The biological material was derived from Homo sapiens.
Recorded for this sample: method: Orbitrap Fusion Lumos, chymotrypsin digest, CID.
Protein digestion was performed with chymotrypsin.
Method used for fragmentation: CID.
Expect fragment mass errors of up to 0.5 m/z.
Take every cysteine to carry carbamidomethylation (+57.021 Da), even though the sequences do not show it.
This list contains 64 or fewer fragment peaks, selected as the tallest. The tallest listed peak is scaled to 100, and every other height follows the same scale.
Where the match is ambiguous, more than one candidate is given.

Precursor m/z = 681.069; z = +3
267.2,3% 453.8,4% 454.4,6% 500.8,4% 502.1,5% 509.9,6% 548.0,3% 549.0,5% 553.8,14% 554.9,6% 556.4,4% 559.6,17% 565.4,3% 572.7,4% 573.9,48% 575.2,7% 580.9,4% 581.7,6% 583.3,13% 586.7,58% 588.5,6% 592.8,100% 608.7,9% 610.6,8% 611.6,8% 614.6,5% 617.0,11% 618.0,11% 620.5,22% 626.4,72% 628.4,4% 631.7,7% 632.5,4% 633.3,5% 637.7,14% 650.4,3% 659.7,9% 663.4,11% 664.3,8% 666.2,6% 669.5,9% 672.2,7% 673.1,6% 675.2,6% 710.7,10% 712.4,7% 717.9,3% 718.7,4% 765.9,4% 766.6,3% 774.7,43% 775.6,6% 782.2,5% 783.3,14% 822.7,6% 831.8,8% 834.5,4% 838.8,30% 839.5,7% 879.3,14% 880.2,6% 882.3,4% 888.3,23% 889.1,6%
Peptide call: LRVIAKPKNQAEAQKVTF - 0.99
Elemental formula: C92H157N27O25 | Explained intensity: 40% | Bond coverage: 5 of 17 | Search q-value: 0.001 | From protein: Nectin-2 (NECTIN2, Q92692) | Position in protein: 156-173 | Organism: Homo sapiens | Neutral mass: 2040.185 Da | Residues whose order the peaks leave open: L1-A13
Fragment annotation: 267.2 y2; 559.6 b15³⁺ or y10-H2O²⁺; 592.8 b16³⁺; 626.4 b17³⁺; 663.4 b6-H2O; 710.7 b13²⁺; 774.7 b14²⁺; 838.8 b15²⁺; 888.3 b16²⁺